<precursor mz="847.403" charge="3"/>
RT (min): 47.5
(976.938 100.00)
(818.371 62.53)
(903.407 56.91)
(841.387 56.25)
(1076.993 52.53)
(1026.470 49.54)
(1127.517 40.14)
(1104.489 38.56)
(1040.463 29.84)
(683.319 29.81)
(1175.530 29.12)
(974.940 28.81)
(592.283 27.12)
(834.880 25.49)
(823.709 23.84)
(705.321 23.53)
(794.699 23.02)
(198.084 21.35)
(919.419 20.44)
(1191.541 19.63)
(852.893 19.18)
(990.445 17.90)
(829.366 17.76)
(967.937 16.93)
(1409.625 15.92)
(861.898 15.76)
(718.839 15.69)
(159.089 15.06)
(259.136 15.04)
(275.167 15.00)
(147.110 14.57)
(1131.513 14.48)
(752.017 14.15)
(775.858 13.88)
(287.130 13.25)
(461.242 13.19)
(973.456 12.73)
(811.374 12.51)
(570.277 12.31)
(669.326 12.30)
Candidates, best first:
1. ASGATTVFHTASPHANATPEMWQK 0.99
Modified residues: none
Backbone bonds with an ion: 19 of 23
Residues the ladder does not order: G3-A4, A11-S12, P13-H14, P19-E20
Fragment assignments:
| m/z | ion |
|---|---|
| 147.110 | y1 +K |
| 275.167 | y2 +Q |
| 461.242 | y3 +W |
| 592.283 | y4 +M |
| 818.371 | y6 +PE |
| 919.419 | y7 +T |
| 990.445 | y8 +A |
| 1104.489 | y9 +N |
| 1175.530 | y10 +A |
| 705.321 | y12^2 +PH |
| 834.880 | y15^2 +TAS |
| 903.407 | y16^2 +H |
| 976.938 | y17^2 +F |
| 1026.470 | y18^2 +V |
| 1076.993 | y19^2 +T |
| 1127.517 | y20^2 +T |
| 1191.541 | y22^2 +GA |
| 794.699 | y22^3 |
| 823.709 | y23^3 +S |
| 287.130 | b4 |
| 973.456 | b10 |
| 1131.513 | b12 +AS |
| 683.319 | b14^2 +PH |
| 718.839 | b15^2 +A |
| 775.858 | b16^2 +N |
| 811.374 | b17^2 +A |
| 861.898 | b18^2 +T |
| 974.940 | b20^2 +PE |
| 1040.463 | b21^2 +M |
| 967.937 | y17-H2O^2 |
| 198.084 | b3-H2O |
| 570.277 | b7-H2O |
| 852.893 | b18-H2O^2 |
| 259.136 | a4 |
| 841.387 | p-H2O^3 |
| 159.089 | immonium W |

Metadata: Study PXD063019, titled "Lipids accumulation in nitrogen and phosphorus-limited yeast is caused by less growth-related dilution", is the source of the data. Organisms in this study: Yarrowia lipolytica and Rhodotorula toruloides. Experimental condition: strain: IFO0880; material: cells; method: label-free data-dependent acquisition, Orbitrap Fusion Lumos. The enzyme used for digestion was trypsin. Fragmented by HCD.